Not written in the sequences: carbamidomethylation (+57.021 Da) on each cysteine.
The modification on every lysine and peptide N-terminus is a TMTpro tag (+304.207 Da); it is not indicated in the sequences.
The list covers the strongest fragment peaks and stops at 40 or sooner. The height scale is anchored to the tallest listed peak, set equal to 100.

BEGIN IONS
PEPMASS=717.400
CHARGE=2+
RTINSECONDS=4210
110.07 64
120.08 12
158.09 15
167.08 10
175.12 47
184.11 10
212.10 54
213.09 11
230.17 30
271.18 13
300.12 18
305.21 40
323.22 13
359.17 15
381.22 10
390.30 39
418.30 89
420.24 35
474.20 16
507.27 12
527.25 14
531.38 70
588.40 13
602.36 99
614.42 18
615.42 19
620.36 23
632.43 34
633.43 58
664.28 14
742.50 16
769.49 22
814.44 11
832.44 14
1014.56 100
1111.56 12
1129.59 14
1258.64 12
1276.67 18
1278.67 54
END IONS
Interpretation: N(+0.98)SLPDSVQIR (prob. 0.99)
Mods: deamidation on N1
Molecular formula: C55[13C]7H105N15[15N]2O21
Monoisotopic mass: 1432.7846 Da
Protein's organism: Mus musculus
Fragment ions: 175.12 [y1], 602.36 [y5], 814.44 [y7], 1014.56 [y9], 420.24 [b1], 507.27 [b2], 620.36 [b3], 832.44 [b5], 158.09 [y1-NH3], 271.18 [y2-NH3], 300.12 [int. PDS], 527.25 [int. PDSVQ], 305.21 [tag ion]

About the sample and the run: The sample was prepared from Mus musculus. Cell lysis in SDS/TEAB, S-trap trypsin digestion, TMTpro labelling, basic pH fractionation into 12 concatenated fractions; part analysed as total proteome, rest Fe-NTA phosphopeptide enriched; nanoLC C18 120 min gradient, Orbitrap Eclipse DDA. Sample conditions: material: chondrocytes; extract: total protein (unenriched); fraction: 06. Cleaved with trypsin.